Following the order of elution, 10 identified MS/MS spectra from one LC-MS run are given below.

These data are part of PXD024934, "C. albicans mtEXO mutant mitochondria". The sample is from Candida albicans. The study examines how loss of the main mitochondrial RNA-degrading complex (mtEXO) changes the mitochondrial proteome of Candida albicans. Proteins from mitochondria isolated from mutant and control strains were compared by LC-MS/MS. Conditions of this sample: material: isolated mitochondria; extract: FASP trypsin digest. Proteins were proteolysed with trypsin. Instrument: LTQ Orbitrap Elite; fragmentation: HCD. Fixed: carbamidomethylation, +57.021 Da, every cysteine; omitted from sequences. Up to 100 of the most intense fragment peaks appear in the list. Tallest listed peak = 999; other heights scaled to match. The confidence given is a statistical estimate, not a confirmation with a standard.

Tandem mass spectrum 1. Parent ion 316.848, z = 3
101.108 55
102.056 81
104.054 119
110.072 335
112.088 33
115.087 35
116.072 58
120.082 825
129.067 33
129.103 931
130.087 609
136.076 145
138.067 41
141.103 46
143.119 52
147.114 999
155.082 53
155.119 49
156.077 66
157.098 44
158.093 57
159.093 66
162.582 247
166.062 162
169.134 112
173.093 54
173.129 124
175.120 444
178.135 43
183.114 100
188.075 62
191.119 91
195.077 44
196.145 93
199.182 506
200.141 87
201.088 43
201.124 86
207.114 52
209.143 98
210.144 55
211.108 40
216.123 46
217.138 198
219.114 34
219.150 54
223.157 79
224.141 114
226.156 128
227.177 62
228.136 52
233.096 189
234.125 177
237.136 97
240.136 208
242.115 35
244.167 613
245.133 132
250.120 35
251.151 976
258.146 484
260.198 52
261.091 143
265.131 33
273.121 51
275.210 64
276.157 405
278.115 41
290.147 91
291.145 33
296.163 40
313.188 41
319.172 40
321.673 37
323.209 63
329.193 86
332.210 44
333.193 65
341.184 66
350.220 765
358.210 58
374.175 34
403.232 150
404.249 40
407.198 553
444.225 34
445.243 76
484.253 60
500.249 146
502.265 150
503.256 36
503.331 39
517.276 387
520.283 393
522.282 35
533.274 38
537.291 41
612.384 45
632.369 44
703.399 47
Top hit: LHVPGSNPK
Probability correct: 0.99
Explained intensity: 39%
Order taken from the database: L1-H2
Fragment matches: Imm-K (101.108), Imm-H (110.072), y1-H2O (129.103), y1-NH3 (130.087), y1 (147.114), a2 (223.157), b4^2 (224.141), y2-H2O (226.156), internal-PGS (242.115), y2 (244.167), b2 (251.151), b3-H2O (332.210), y3-NH3 (341.184), b3 (350.220), y3 (358.210), y4 (445.243), y5-H2O (484.253), y5 (502.265)

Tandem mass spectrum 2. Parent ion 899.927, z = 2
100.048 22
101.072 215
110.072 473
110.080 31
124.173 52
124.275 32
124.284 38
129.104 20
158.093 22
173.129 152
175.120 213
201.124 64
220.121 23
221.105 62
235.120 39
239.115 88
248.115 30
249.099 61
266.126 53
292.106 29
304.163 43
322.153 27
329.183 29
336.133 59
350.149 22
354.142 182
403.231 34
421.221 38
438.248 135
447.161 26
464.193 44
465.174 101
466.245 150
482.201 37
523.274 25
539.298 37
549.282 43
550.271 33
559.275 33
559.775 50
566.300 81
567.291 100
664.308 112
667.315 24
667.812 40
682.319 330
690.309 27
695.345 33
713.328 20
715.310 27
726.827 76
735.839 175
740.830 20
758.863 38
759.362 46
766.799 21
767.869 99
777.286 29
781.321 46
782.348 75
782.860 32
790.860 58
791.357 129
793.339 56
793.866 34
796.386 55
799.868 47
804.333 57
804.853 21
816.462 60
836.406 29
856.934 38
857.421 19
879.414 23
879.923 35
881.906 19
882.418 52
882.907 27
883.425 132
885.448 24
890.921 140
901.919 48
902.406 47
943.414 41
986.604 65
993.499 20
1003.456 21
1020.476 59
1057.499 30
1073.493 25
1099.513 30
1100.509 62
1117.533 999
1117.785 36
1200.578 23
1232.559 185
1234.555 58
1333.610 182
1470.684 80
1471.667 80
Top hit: SLQHTDPHSTEYVER
Probability correct: 0.99
Explained intensity: 72%
Order taken from the database: S1-L2
Fragment matches: Imm-Q (101.072), Imm-H (110.072), y1-NH3 (158.093), a2 (173.129), y1 (175.120), b2 (201.124), internal-HT-H2O (221.105), internal-PH (235.120), internal-HT (239.115), internal-QH (266.126), y2 (304.163), internal-PHS (322.153), b3 (329.183), internal-HTD-H2O (336.133), internal-DPH (350.149), internal-HTD (354.142), y3 (403.231), a4 (438.248), b4 (466.245), internal-QHTD (482.201), a5 (539.298), b5-H2O (549.282), b5-NH3 (550.271), y9^2 (559.275), y4 (566.300), b5 (567.291), b6-H2O (664.308), y11^2 (667.315), b6 (682.319), b12-NH3^2 (690.309), y5 (695.345), internal-PHSTEY (715.310), y12-H2O^2 (726.827), y12^2 (735.839), y13-H2O^2 (790.860), y13-NH3^2 (791.357), y6 (796.386), y13^2 (799.868), y7 (883.425), precursor-H2O^2 (890.921), b9 (1003.456), y8 (1020.476), y9-H2O (1099.513), y9-NH3 (1100.509), y9 (1117.533), y10 (1232.559), y11 (1333.610), y12 (1470.684)

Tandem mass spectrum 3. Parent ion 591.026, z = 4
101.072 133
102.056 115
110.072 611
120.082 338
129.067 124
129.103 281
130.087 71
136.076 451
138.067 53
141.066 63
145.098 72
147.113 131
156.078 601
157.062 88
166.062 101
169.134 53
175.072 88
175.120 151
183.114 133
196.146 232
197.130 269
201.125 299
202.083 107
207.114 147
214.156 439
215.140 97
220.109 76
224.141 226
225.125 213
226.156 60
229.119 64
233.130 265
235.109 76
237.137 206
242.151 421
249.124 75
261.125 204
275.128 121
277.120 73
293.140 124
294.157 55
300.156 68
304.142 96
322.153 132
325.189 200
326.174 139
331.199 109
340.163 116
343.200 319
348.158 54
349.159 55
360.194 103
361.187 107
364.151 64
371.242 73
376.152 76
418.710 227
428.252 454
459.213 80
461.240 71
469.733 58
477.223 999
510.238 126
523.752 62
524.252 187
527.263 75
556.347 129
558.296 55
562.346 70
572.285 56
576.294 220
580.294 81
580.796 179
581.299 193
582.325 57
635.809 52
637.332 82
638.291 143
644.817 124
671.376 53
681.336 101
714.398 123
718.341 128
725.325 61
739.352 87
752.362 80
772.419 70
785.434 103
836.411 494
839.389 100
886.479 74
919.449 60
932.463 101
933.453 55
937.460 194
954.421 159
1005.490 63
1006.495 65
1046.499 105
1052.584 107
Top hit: VHGTDQSNSFEINCTDKPPSK
Probability correct: 0.99
Explained intensity: 24%
Order taken from the database: V1-H2, T4-D5, N8-F10, P19-S20
Fragment matches: Imm-Q (101.072), Imm-E (102.056), Imm-H (110.072), Imm-F (120.082), y1-H2O (129.103), y1-NH3 (130.087), y1 (147.113), b2 (237.137), b3 (294.157), y3 (331.199), internal-SFE (364.151), y4 (428.252), b5 (510.238), y9^2 (523.752), y5 (556.347), y10^2 (580.294), y11-H2O^2 (635.809), b6 (638.291), y11^2 (644.817), y6 (671.376), b7 (725.325), y7 (772.419), y8 (932.463), y9 (1046.499)
Probable second peptide in the scan: QLTPYVPSHH, 2+, precursor 589.80. Ions: y1 (156.078), b2 (242.151), y2 (293.140), b3 (343.200), y4 (477.223), y5 (576.294), y6 (739.352), y7 (836.411), y8 (937.460)

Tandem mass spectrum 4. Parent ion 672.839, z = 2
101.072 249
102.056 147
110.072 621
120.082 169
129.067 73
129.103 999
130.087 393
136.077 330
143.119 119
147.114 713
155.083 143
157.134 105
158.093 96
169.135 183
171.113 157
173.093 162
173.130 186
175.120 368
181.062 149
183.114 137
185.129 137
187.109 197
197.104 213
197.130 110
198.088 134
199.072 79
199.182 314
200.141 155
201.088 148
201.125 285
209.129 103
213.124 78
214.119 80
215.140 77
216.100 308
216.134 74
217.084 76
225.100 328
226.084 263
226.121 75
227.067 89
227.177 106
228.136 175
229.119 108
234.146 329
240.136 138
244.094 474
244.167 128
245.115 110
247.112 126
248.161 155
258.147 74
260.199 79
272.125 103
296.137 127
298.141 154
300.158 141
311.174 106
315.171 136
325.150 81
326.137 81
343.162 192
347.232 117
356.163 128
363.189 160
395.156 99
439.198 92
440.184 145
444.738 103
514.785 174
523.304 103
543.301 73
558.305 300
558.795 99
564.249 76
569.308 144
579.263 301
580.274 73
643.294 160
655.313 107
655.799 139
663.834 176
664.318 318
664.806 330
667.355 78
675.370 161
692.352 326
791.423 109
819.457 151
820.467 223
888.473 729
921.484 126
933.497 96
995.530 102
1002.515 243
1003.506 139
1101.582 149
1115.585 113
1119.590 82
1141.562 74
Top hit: QDVNPVLSESEK
Probability correct: 0.99
Explained intensity: 39%
Order taken from the database: Q1-D2, S8-E9, S10-E11
Fragment matches: a1 (101.072), Imm-E (102.056), y1-H2O (129.103), y1-NH3 (130.087), y1 (147.114), a2 (216.100), b2-H2O (226.084), b2-NH3 (227.067), b2 (244.094), y2-H2O (258.147), internal-VNP (311.174), a3 (315.171), b3-H2O (325.150), b3-NH3 (326.137), b3 (343.162), y3 (363.189), b4-H2O (439.198), b4-NH3 (440.184), y8^2 (444.738), y5 (579.263), precursor-H2O^2 (663.834), precursor-NH3^2 (664.318), y6 (692.352), y7 (791.423), y8 (888.473), y9 (1002.515), y10 (1101.582)

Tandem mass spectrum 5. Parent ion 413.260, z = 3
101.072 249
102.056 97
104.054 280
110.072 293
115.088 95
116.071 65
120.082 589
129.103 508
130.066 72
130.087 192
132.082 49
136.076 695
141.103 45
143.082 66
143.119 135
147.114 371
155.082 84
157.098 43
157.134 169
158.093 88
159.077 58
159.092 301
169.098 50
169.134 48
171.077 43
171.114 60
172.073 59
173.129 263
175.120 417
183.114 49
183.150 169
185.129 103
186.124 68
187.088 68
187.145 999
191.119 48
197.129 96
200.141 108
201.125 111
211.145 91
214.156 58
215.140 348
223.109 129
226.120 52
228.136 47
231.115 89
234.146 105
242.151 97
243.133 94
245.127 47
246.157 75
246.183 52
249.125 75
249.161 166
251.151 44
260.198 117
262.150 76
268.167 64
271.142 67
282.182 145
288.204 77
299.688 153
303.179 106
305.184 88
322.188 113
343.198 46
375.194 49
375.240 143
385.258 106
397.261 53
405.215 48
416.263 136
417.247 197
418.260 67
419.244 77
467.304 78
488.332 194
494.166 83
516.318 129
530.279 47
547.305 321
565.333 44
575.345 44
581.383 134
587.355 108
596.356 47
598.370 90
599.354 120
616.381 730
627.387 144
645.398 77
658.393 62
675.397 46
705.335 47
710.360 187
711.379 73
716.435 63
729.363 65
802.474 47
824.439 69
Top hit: GKPIALAAVGNVK
Probability correct: 0.90
Explained intensity: 14%
Order taken from the database: G1-K2, P3-A5, G10-N11
Fragment matches: y1-H2O (129.103), y1-NH3 (130.087), y1 (147.114), b2-NH3 (169.098), b2 (186.124), y2 (246.183), b6-NH3^2 (282.182), y3-NH3 (343.198), y4 (417.247), b5 (467.304), y5 (516.318), y6 (587.355), y7 (658.393)

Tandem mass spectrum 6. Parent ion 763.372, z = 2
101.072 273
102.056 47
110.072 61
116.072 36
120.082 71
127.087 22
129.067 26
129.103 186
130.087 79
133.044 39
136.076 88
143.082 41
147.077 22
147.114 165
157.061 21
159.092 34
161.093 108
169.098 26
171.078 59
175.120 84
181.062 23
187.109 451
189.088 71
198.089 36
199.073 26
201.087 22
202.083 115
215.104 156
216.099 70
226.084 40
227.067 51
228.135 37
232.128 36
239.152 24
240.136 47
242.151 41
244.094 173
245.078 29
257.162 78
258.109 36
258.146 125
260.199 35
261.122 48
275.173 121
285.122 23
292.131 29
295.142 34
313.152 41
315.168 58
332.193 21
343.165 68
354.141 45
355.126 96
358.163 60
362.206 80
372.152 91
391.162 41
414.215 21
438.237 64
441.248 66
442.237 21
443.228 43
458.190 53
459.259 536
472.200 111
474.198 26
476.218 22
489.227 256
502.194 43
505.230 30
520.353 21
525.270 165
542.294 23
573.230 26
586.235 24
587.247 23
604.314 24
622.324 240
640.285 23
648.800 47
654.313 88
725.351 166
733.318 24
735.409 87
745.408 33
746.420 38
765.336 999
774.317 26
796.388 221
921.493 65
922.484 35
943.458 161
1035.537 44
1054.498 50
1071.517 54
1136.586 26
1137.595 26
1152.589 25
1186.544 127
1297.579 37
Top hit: TSSNTNWIYPSQK
Probability correct: 0.99
Explained intensity: 35%
Order taken from the database: T1-S2, S3-N4
Fragment matches: Imm-Q (101.072), y1-H2O (129.103), y1-NH3 (130.087), Imm-Y (136.076), y1 (147.114), Imm-W (159.092), a2 (161.093), b2-H2O (171.078), b2 (189.088), y2-H2O (257.162), b3-H2O (258.109), y2-NH3 (258.146), y2 (275.173), internal-PSQ-H2O (295.142), internal-PSQ (313.152), y3 (362.206), b4-H2O (372.152), internal-NWI (414.215), y4-H2O (441.248), y4-NH3 (442.237), y4 (459.259), internal-YPSQ (476.218), b6-H2O (587.247), y5-H2O (604.314), y5 (622.324), y6 (735.409), b7-NH3 (774.317), y7 (921.493), y8 (1035.537), y9 (1136.586), y9+i (1137.595)

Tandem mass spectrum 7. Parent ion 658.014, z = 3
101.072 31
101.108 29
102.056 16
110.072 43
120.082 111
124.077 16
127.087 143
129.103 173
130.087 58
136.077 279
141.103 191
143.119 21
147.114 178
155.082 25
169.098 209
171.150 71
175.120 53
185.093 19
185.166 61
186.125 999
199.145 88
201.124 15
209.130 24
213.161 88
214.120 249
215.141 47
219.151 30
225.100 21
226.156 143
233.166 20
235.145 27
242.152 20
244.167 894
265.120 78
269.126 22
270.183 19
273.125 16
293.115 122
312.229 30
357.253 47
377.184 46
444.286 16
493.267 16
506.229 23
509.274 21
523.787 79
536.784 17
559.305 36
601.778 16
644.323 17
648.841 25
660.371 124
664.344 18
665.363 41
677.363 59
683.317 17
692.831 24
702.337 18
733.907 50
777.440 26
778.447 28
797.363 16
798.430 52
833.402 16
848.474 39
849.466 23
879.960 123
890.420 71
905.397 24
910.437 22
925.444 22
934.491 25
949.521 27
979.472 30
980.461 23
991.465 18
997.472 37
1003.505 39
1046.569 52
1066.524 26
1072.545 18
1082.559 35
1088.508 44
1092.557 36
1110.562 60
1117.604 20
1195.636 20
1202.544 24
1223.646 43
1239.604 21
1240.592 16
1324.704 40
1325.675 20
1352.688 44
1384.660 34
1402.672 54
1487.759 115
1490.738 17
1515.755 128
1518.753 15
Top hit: NVYEIGQERPDNISIPK
Probability correct: 0.99
Explained intensity: 53%
Order taken from the database: N1-V2, G6-I13
Fragment matches: Imm-Q (101.072), Imm-K (101.108), Imm-E (102.056), y1-H2O (129.103), y1-NH3 (130.087), Imm-Y (136.077), y1 (147.114), a2 (186.125), internal-IS (201.124), b2 (214.120), y2-H2O (226.156), y2 (244.167), internal-YE-CO (265.120), y5-H2O^2 (270.183), internal-YE (293.115), y3 (357.253), b3 (377.184), y4 (444.286), b4 (506.229), y12^2 (677.363), y13^2 (733.907), y14^2 (798.430), y15^2 (879.960)

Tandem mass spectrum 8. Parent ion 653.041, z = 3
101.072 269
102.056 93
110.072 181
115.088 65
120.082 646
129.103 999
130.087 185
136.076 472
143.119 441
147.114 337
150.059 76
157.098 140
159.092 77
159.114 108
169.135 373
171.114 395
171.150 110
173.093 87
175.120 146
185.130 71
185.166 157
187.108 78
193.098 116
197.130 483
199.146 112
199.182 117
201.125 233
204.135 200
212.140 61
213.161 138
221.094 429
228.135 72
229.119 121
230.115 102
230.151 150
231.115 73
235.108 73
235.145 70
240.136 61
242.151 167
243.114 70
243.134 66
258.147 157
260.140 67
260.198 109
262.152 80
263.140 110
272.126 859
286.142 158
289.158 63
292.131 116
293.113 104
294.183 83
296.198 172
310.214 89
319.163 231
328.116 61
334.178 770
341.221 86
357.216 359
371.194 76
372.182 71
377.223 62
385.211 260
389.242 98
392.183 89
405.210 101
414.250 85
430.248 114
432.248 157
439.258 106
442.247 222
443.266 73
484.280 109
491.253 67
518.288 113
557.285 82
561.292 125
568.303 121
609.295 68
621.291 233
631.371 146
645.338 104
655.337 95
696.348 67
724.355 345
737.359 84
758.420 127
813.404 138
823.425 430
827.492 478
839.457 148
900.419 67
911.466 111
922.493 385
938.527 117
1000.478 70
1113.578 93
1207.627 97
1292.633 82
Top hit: TKPVVFTTQQPVIEELK
Probability correct: 0.90
Explained intensity: 22%
Order taken from the database: T1-K2, P3-Q10, P11-V12
Fragment matches: Imm-Q (101.072), Imm-E (102.056), Imm-F (120.082), y1-H2O (129.103), y1-NH3 (130.087), y1 (147.114), b2-H2O (212.140), b2 (230.151), y2 (260.198), y3 (389.242), y7^2 (414.250), y4 (518.288), y5 (631.371), y7 (827.492), y8-NH3 (938.527)
Probable second peptide in the scan: VGDIVVYEIDGK, 2+, precursor 653.85. Ions: b2 (157.098), y2 (204.135), b3 (272.126), y3 (319.163), b4 (385.211), y4 (432.248), b5 (484.280), y5 (561.292), y6 (724.355), y7 (823.425), y8 (922.493), y11 (1207.627)

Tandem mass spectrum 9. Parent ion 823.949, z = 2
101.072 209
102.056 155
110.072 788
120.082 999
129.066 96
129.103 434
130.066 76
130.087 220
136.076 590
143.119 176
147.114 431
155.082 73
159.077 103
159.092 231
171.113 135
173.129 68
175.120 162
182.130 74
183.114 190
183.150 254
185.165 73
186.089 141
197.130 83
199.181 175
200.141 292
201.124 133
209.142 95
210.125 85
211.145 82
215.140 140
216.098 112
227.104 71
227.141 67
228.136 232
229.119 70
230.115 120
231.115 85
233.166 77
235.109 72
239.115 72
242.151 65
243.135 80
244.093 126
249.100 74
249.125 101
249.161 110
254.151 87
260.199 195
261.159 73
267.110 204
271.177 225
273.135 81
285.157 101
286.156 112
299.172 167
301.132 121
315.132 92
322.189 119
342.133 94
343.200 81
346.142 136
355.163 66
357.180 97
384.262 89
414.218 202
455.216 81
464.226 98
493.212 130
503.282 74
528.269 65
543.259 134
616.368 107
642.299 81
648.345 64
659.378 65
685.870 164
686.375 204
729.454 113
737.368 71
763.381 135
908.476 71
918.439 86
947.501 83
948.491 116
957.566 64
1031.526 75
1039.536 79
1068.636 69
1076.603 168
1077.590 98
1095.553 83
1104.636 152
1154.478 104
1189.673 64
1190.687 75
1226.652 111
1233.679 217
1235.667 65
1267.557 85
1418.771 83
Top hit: IYHEFLDILNELK
Probability correct: 0.99
Explained intensity: 40%
Order taken from the database: I1-Y2, L6-D7, N10-E11
Fragment matches: Imm-E (102.056), Imm-H (110.072), Imm-F (120.082), y1-H2O (129.103), y1-NH3 (130.087), Imm-Y (136.076), y1 (147.114), a2 (249.161), y2 (260.199), internal-LNE (357.180), b3 (414.218), y4 (503.282), b4 (543.259), y5 (616.368), y11^2 (685.870), y11^2+i (686.375), y6 (729.454), b7 (918.439), y8 (957.566), b8 (1031.526), y9 (1104.636), y10 (1233.679)

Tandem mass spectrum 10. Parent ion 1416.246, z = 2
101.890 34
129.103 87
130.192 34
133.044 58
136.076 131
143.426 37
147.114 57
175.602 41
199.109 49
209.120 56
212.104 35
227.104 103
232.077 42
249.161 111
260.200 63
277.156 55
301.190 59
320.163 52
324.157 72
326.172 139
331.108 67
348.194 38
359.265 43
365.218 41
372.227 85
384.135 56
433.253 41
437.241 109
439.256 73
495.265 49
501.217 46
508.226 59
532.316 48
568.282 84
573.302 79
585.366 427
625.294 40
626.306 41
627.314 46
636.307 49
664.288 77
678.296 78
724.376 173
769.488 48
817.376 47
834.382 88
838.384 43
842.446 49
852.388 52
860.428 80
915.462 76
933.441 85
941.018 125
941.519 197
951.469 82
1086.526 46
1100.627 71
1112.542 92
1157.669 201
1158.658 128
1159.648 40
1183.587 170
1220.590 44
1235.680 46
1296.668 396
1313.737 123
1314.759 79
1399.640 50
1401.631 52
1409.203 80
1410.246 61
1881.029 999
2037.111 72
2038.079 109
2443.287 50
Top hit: YIACSTVGVPPEIMGVGPAYAIPEVLK
Probability correct: 0.99
Explained intensity: 57%
Order taken from the database: Y1-I2, S5-V7, P10-M14, G15-V16, P18-Y20, A21-I22, P23-E24
Fragment matches: y1-H2O (129.103), Imm-C(cam) (133.044), Imm-Y (136.076), y1 (147.114), internal-PE-CO (199.109), internal-PE (227.104), internal-AC (232.077), a2 (249.161), y2 (260.200), b2 (277.156), internal-PPE (324.157), internal-PEV (326.172), b3 (348.194), y3 (359.265), internal-PPEI (437.241), internal-IPEV (439.256), b4 (508.226), internal-PPEIM (568.282), y5 (585.366), b6-H2O (678.296), y7 (769.488), b8-H2O (834.382), b8 (852.388), b9-H2O (933.441), y18^2 (941.018), y18^2+i (941.519), b9 (951.469), y10 (1100.627), y11 (1157.669), y13 (1313.737), y18 (1881.029), y20 (2037.111)